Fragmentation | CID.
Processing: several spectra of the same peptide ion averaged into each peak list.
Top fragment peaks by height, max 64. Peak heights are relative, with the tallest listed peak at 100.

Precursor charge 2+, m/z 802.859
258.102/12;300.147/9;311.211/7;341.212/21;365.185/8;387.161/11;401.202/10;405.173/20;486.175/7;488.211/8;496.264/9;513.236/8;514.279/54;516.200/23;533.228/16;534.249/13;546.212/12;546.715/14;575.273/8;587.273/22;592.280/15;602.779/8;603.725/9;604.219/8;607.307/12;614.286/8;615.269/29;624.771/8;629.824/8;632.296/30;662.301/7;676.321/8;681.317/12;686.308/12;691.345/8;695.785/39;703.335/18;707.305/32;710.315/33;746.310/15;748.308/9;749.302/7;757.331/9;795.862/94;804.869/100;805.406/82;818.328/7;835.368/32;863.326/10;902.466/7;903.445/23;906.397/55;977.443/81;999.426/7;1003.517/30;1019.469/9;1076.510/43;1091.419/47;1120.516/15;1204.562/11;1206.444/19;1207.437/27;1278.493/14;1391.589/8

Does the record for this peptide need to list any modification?
Yes, report carbamidomethylation on C9 and carbamidomethylation on C10.

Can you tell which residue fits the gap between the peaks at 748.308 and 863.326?
They sit 115.018 apart, and that matches aspartate (D) (residue mass 115.027).

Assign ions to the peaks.
341.212  y3
748.308  y6
863.326  y7
1091.419  y9
546.212  y9^2+
1206.444  y10
603.725  y10^2+
695.785  y12^2+
746.310  y13^2+
514.279  b5
546.715  y9^2+ M+1
604.219  y10^2+ M+1
749.302  y6 M+1
1207.437  y10 M+1

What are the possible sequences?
{"LTLADPMDC(+57.02)C(+57.02)SPPK": "99%"}

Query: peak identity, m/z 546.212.
The ion observed at m/z 546.212 is y9^2+. It represents the last 9 residues (PMDCCSPPK), charge 2+.

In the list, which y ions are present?
y3, y6, y7, y9, y10, y12 and y13.